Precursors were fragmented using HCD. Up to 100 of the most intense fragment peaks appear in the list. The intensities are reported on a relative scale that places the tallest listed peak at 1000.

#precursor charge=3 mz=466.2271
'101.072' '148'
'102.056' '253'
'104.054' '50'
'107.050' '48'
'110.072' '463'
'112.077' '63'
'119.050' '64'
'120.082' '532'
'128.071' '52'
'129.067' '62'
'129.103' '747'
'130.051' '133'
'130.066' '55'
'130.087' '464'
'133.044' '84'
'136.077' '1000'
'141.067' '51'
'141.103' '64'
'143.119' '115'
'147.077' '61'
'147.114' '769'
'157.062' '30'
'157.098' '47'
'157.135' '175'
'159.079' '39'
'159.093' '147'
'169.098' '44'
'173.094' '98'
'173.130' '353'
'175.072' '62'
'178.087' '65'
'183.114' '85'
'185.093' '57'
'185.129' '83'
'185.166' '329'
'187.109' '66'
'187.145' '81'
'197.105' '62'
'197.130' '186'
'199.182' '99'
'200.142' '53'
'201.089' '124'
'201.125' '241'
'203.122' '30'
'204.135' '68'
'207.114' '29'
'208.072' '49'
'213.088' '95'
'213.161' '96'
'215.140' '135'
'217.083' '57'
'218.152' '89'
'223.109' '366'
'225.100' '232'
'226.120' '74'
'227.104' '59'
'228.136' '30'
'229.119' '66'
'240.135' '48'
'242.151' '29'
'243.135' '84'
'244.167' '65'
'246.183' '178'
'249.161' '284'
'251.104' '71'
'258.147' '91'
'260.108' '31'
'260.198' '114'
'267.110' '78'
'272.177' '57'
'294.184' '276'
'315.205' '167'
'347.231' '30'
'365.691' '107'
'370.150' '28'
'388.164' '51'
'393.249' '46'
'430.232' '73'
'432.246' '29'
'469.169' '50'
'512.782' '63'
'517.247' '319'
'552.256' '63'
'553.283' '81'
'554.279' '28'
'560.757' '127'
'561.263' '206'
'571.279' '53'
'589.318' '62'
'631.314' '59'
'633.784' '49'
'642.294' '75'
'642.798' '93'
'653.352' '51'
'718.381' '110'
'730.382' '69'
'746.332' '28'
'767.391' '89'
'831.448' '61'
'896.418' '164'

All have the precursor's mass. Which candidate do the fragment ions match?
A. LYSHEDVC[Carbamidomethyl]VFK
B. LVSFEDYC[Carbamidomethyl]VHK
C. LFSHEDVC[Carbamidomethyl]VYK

Choice A (LYSHEDVC[Carbamidomethyl]VFK).

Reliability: 99%
Assigned peaks: 102.06: imm. E, 110.07: imm. H, 120.08: imm. F, 129.10: y1-H2O+, 130.09: y1-NH3+, 133.04: imm. C(cam), 136.08: imm. Y, 147.11: y1+, 197.13: y3++, 249.16: a2+, 294.18: y2+, 370.15: int YSH-H2O, 388.16: int YSH, 393.25: y3+, 469.17: int SHED, 517.25: y8++, 552.26: b9++, 553.28: y4+, 560.76: y9++, 633.78: y10-NH3++, 642.29: y10++, 642.80: y10++ isotope, 767.39: y6+, 896.42: y7+